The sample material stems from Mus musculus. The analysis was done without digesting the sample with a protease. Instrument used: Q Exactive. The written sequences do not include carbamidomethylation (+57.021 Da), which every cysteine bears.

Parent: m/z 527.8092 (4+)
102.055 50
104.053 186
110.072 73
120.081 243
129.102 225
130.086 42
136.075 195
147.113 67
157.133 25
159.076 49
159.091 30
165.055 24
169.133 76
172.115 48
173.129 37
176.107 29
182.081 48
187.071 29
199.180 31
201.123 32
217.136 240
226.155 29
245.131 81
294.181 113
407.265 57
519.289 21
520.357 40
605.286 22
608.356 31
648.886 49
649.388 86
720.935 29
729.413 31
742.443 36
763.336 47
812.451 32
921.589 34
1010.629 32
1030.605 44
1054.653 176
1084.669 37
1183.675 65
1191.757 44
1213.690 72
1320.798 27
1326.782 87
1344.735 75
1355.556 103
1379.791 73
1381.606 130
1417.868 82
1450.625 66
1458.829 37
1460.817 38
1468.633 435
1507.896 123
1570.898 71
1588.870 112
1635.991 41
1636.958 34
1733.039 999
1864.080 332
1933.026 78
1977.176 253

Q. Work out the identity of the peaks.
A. y1 at 147.113; y2 at 294.181; y3 at 407.265; y5 at 649.388; y6 at 812.451; y11 at 1379.791; y12 at 1507.896; y13 at 1635.991; y14 at 1733.039; y15 at 1864.080; y16 at 1977.176; b2 at 245.131; b6 at 729.413; b10 at 1183.675; b11²⁺ at 648.886; b13 at 1588.870; y1-H2O at 129.102; y1-NH3 at 130.086; a2 at 217.136; internal PK at 226.155; imm E at 102.055; imm M at 104.053; imm F at 120.081; imm Y at 136.075

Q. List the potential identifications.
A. {"MLMPKKNRIAIYELLFK": "99%"}

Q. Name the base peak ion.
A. That's y14 at m/z 1733.039, in other words the last 14 residues (PKKNRIAIYELLFK), charge 1+.

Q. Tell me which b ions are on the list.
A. b2, b6, b10, b11 and b13.

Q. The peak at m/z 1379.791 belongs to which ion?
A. The ion y11 accounts for m/z 1379.791: the last 11 residues (NRIAIYELLFK), charge 1+.

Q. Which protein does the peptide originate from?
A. Small ribosomal subunit protein eS10 (Rps10, P63325), residues 1 to 17 (not unique: other genes encoding it, 1).